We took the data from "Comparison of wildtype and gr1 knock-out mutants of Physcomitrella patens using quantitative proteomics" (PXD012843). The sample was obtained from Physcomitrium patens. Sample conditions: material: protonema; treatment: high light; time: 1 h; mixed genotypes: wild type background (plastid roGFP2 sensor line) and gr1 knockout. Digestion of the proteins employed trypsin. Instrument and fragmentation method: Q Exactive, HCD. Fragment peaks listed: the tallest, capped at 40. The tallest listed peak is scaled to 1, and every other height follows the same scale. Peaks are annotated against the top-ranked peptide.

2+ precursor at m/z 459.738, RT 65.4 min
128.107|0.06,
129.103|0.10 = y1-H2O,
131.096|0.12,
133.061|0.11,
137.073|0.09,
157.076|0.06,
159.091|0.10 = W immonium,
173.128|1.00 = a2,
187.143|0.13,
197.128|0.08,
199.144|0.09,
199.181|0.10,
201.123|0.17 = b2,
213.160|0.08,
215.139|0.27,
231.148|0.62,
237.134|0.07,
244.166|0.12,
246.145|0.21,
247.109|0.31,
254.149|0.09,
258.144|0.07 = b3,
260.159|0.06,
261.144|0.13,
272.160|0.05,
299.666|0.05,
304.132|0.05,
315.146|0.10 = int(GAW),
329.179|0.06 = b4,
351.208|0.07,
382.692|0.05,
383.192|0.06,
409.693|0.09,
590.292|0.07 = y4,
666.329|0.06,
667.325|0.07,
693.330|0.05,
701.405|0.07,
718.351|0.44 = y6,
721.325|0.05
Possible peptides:
#1 SIGAWQEK, probability 85%
Chemical formula: C41H63N11O13 | Matched intensity: 37% | Cleavages seen: 3 of 7 | From protein: CBM20 domain-containing protein (LOC112295256, A0A2K1J155) | Protein's organism: Physcomitrium patens | Stretches of unproven order: S1-I2, W5-K8